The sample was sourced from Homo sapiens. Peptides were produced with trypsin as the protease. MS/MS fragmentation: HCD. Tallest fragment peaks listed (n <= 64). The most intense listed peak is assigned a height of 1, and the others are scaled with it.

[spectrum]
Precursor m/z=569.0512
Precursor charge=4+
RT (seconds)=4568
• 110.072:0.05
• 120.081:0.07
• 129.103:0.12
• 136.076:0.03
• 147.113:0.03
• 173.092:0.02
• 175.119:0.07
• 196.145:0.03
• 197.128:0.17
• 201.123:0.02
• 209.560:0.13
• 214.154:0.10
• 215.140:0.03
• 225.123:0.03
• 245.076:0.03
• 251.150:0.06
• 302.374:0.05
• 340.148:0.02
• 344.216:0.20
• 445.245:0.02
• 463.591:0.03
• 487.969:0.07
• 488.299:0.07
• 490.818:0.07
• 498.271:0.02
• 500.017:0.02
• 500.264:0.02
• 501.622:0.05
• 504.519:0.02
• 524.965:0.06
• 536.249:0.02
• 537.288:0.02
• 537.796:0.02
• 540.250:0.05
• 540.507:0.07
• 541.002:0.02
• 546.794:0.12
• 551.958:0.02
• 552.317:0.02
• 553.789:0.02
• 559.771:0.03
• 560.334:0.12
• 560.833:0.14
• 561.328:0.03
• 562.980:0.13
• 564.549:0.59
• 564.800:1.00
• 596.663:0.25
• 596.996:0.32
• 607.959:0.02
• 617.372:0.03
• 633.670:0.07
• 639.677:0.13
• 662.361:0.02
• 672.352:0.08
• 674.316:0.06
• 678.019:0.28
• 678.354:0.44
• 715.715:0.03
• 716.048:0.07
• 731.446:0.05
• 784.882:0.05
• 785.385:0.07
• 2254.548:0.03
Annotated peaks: y1+ at 175.119, y6++ at 344.216, y8++ at 445.245, y12+++ at 463.591, y14+++ at 524.965, y15+++ at 562.980, y16+++ at 596.663, y17+++ at 639.677, y18+++ at 678.019, y19+++ at 715.715, b2-NH3+ at 225.123, b3-NH3+ at 340.148, b14-H2O++ at 784.882, a2+ at 214.154, precursor-H2O++++ at 564.549, precursor-NH3++++ at 564.800, int TA at 173.092, int DE at 245.076, y16+++ isotope at 596.996, y18+++ isotope at 678.354, y19+++ isotope at 716.048, b14-H2O++ isotope at 785.385
Sequence: QLDETNALLRTESDTAARLR (0.99)
Formula: C93H161N31O35 | Calculated mass: 2272.1771 Da | Bond coverage: 10 of 19 | Organism: Homo sapiens | Neutral mass: 2272.176 Da